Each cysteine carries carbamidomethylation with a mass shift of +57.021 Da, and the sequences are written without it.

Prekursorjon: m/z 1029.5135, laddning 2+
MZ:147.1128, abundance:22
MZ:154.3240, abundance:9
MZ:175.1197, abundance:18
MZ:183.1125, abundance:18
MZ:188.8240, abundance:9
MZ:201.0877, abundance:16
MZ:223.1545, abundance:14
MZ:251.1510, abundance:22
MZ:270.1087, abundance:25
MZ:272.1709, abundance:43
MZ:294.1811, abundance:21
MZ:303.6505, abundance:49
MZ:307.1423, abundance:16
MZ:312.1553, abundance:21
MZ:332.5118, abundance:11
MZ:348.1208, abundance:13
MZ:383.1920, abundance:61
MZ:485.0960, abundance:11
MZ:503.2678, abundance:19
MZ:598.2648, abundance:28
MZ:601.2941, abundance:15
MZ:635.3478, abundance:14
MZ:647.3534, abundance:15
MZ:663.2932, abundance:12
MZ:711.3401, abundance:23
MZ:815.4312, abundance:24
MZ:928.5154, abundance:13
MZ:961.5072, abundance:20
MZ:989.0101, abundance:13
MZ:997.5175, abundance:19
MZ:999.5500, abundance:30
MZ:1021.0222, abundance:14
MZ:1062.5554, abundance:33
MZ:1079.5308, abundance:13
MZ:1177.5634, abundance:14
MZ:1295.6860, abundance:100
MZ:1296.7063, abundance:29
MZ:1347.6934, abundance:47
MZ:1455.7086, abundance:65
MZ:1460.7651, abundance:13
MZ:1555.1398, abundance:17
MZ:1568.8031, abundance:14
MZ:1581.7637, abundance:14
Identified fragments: 147.1128 y1 +K, 294.1811 y2 +F, 635.3478 y5 +NNI, 961.5072 y8 +PTQ, 1062.5554 y9 +T, 1177.5634 y10 +D, 1347.6934 y12 +GI, 1460.7651 y13 +L, 201.0877 b2 +EA, 348.1208 b3 +M(+15.99), 598.2648 b5 +LH, 711.3401 b6 +L, 647.3534 b6-CH4SO, 1079.5308 b10-H2O, 997.5175 prec-CH4SO(2+)
Sequence: EAM(+15.99)LHLGIDTPTQNNIFK
Certainty: 99%
Modifications: oxidation on M3
Formula: C90H144N24O29S
Calculated mass: 2057.0252 Da
Precursor error: -6.2 ppm
Matched intensity: 31%
Backbone bonds with an ion: 10 of 17
From protein: Unconventional myosin-XIX (MYO19, Q96H55)
Residues: 281-298
Taxon: Homo sapiens
Residues the ladder does not order: E1-A2, L4-H5, G7-I8, P11-Q13, N14-I16

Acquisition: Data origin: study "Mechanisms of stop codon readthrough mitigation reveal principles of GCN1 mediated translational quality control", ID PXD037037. The study covers Caenorhabditis elegans and Homo sapiens. The enzyme used for digestion was trypsin. Which instrument and fragmentation? Q Exactive HF and HCD.